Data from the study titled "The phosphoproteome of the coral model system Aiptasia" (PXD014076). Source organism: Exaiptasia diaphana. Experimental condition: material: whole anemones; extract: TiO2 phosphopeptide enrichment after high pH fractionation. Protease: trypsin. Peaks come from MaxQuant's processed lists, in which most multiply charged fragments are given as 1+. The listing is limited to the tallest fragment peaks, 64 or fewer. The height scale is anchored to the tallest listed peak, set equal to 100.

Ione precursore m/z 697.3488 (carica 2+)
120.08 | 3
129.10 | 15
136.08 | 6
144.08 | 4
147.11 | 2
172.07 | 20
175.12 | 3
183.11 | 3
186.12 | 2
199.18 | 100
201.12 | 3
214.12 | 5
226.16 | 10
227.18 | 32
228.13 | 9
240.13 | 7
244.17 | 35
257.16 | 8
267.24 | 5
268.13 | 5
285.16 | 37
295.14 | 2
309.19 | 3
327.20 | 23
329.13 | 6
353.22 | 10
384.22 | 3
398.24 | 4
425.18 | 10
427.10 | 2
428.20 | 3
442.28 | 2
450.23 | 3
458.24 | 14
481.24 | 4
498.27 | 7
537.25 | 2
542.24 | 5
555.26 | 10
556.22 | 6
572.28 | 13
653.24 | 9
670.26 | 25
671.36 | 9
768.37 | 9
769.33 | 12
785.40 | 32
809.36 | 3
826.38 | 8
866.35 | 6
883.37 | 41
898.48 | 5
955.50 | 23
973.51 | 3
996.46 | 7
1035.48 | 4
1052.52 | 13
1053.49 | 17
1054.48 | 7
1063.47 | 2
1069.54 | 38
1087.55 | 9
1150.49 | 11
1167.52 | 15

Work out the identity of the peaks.
129.10 → y1-18
144.08 → NG-28 internal
147.11 → y1
172.07 → NG internal
186.12 → NV-28 internal
199.18 → a2
214.12 → NV internal
226.16 → y2-18
227.18 → b2
228.13 → LN internal
244.17 → y2
285.16 → LNG internal
327.20 → y3-98
384.22 → GLNV internal
398.24 → b4
425.18 → y3
427.10 → NMT(ph) internal
458.24 → y4-98
556.22 → y4
572.28 → y5-98
653.24 → y5-17
670.26 → y5
671.36 → y6-98
769.33 → y6
785.40 → y7-98
866.35 → y7-17
883.37 → y7
898.48 → y8-98
955.50 → y9-98
996.46 → y8
1069.54 → y10-98
1150.49 → y10-17
1167.52 → y10

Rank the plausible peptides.
LLNGLNVNMT(ph)PK, near certain, 99%

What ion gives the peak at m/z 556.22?
At m/z 556.22 the ion is y4, which denotes the last 4 residues (MTPK), charge 1+.

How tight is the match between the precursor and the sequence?
Theory gives m/z 697.3491; the error is then -0.4 ppm.

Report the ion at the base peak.
The ion a2 accounts for m/z 199.18: the first 2 residues (LL), charge 1+, minus CO.